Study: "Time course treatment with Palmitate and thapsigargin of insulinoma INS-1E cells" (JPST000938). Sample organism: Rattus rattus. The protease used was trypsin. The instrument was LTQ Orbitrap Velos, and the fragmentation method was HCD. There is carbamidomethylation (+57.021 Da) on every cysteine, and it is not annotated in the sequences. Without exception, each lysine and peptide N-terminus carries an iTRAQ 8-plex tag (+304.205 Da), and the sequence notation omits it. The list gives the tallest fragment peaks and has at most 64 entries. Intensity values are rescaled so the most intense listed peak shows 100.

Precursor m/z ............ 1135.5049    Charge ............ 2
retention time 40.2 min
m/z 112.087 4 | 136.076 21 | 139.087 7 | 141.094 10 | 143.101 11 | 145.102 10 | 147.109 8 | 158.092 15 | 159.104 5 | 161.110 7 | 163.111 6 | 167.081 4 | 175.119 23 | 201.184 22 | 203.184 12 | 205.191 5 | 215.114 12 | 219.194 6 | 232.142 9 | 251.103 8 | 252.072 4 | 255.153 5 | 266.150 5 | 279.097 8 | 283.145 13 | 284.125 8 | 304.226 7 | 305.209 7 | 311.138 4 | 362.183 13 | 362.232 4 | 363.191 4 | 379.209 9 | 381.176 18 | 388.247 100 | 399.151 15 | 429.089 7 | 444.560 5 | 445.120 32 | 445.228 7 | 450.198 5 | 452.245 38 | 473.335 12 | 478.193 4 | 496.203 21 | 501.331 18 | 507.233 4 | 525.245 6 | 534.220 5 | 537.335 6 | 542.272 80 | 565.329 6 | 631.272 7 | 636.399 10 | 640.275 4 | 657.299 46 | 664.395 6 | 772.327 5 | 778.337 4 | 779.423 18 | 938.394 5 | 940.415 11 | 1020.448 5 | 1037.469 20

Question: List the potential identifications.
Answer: M[Oxidation]LYDM[Oxidation]ENPPADDYFGR
Confidence: 0.99
Could also be: none

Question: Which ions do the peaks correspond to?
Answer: 112.09 R-NH3 immonium, 136.08 Y immonium, 158.09 y1-NH3, 175.12 y1, 215.11 y2-NH3, 232.14 y2, 266.15 int. PPA, 284.13 int. PAD, 305.21 tag ion, 362.18 y3-NH3, 363.19 y3-NH3 isotope, 379.21 y3, 381.18 int. PPAD, 399.15 int. PADD, 452.25 b1, 496.20 int. PPADD, 501.33 b2-CH4SO, 525.25 y4-NH3, 537.34 a2, 542.27 y4, 565.33 b2, 640.28 y5-NH3, 657.30 y5, 664.40 b3-CH4SO, 772.33 y6, 779.42 b4-CH4SO, 940.42 y8, 1020.45 y9-NH3, 1037.47 y9

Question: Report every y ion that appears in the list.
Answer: y1, y2, y3, y4, y5, y6, y8 and y9.

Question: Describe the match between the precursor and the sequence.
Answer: Calculated m/z: 1135.5060; error: -1.0 ppm.